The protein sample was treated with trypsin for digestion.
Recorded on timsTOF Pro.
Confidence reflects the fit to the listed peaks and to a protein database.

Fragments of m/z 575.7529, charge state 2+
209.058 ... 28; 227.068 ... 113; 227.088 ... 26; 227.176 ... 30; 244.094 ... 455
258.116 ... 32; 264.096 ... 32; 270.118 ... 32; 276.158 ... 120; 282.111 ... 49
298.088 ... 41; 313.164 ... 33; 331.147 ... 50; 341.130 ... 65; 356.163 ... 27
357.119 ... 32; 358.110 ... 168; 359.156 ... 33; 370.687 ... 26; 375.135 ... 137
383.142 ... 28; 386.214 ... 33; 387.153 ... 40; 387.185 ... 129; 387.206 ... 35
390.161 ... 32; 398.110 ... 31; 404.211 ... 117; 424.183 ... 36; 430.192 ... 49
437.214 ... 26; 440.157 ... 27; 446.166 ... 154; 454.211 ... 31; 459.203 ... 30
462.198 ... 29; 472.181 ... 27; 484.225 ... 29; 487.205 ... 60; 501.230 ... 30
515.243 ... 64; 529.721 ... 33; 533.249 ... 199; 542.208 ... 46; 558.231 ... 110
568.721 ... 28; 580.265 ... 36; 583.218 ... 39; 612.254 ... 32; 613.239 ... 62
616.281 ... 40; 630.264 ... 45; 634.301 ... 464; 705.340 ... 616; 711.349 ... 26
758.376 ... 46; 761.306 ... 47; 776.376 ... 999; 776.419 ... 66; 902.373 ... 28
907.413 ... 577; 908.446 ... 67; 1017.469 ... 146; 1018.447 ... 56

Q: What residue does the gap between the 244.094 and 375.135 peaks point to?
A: Difference 131.041, in line with methionine (M) (residue mass 131.040).

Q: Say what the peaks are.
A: y7 (776.376) | y6 (705.340) | y8 (907.413) | y5 (634.301) | b2 (244.094) | y4 (533.249) | b3-NH3 (358.110) | b4 (446.166) | y9-H2O (1017.469) | b3 (375.135) | y3-NH3 (387.185) | y2 (276.158) | y3 (404.211) | b2-NH3 (227.068) | y4-H2O (515.243) | y9-NH3 (1018.447) | int ATEQ (430.192) | y7-H2O (758.376) | int EQE (387.153) | int TEQ (359.156) | b3-H2O (357.119) | y8²⁺ (454.211)

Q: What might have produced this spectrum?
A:
* DQMAATEQEK, 99%

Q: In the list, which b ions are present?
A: b2, b3 and b4.

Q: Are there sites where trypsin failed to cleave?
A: None were missed.